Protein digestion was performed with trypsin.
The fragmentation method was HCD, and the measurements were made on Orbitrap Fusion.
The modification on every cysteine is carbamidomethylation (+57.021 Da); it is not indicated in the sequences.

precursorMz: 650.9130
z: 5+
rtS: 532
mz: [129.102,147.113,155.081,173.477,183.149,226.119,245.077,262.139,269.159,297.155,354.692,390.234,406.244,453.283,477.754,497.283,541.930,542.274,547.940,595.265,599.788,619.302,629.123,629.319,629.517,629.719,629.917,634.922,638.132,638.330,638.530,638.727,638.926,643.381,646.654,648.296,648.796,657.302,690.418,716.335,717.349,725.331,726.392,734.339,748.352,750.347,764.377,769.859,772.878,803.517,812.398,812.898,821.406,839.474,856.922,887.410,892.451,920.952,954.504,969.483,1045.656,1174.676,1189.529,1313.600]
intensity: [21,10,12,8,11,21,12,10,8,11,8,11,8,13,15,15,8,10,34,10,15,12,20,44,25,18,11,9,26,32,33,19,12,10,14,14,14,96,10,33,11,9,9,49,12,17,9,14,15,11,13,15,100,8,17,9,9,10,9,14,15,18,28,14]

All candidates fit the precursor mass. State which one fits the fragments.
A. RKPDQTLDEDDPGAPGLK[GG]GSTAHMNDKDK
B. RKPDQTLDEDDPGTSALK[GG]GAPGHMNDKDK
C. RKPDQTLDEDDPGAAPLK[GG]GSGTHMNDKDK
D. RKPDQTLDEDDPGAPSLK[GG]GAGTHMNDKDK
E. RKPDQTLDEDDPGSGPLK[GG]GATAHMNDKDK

RKPDQTLDEDDPGAAPLK[GG]GSGTHMNDKDK, option C. Tally of matched b and y ions: 22 for A, 20 for B, 28 for C, 22 for D and 20 for E.

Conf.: 0.99
Fragment ions: 147.113 -> y1 | 262.139 -> y2 | 390.234 -> y3 | 619.302 -> y5 | 750.347 -> y6 | 887.410 -> y7 | 1189.529 -> y11 | 595.265 -> y11^2 | 716.335 -> y12^2 | 772.878 -> y13^2 | 821.406 -> y14^2 | 547.940 -> y14^3 | 856.922 -> y15^2 | 892.451 -> y16^2 | 920.952 -> y17^2 | 969.483 -> y18^2 | 646.654 -> y18^3 | 497.283 -> b4 | 726.392 -> b6 | 839.474 -> b7 | 954.504 -> b8 | 477.754 -> b8^2 | 542.274 -> b9^2 | 599.788 -> b10^2 | 1313.600 -> b11 | 657.302 -> b11^2 | 734.339 -> b13^2 | 769.859 -> b14^2 | 129.102 -> y1-H2O | 812.398 -> y14-H2O^2 | 812.898 -> y14-NH3^2 | 354.692 -> b6-H2O^2 | 648.296 -> b11-H2O^2 | 648.796 -> b11-NH3^2 | 725.331 -> b13-H2O^2 | 155.081 -> int(PG) | 226.119 -> int(PGA) | 245.077 -> int(DE) | 297.155 -> int(PGAA) | 453.283 -> int(PLK[GG])